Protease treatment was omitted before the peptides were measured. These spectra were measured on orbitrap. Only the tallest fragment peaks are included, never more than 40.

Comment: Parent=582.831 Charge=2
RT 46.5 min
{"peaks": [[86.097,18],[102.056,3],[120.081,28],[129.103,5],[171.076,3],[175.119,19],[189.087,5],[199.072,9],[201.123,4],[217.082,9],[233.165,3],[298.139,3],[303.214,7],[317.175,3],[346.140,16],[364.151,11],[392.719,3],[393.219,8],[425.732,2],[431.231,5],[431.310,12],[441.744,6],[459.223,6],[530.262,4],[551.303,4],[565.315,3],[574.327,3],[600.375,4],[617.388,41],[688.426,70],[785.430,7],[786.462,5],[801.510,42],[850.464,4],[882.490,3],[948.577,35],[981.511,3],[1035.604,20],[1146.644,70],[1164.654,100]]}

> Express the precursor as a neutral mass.
The calculation (m/z − 1.00728) × 2 returns 1163.647 Da.

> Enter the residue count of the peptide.
It contains 9 residues.

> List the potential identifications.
{"ESFLAWKKR": "99%"}

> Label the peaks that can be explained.
- 86.097: imm L/I
- 102.056: a1
- 120.081: imm F
- 175.119: y1
- 189.087: a2
- 199.072: b2-H2O
- 217.082: b2
- 303.214: y2
- 346.140: b3-H2O
- 364.151: b3
- 431.310: y3
- 459.223: b4-H2O
- 530.262: b5-H2O
- 617.388: y4
- 688.426: y5
- 801.510: y6
- 948.577: y7
- 1035.604: y8
- 1164.654: p

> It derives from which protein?
Zinc finger CCCH domain-containing protein 15 (ZC3H15, Q8WU90), residues 253 to 261.

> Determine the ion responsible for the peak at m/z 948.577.
Peak m/z 948.577 -> y7: the last 7 residues (FLAWKKR), charge 1+.